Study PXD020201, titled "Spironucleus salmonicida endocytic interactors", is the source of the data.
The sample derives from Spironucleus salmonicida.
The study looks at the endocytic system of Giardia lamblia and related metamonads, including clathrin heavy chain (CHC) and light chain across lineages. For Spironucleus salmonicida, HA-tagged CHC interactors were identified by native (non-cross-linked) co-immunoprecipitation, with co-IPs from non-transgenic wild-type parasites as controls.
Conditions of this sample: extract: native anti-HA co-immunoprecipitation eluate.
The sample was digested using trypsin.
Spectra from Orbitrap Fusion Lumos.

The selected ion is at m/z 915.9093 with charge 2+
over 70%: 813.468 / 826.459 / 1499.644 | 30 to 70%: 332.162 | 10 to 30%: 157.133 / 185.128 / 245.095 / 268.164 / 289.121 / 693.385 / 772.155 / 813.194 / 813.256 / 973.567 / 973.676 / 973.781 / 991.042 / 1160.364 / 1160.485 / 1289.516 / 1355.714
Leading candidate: AIM[Oxidation]PLEDFDDSAFESK - probable
Calculated mass: 1829.8029 Da; Precursor mass error: +0.6 ppm; Share of listed intensity explained: 39%; Cleavages seen: 4 of 15; Protein match: Dynein heavy chain (SS50377_15593, V6LJN2); Protein positions: 77-92; Organism: Spironucleus salmonicida; Residues whose order the peaks leave open: A1-I2, P4-L5, D7-K16
Peaks accounted for: a2 157.133, b2 185.128, b3-CH4SO 268.164, b3 332.162, y10 1160.485, y11 1289.516, y13 1499.644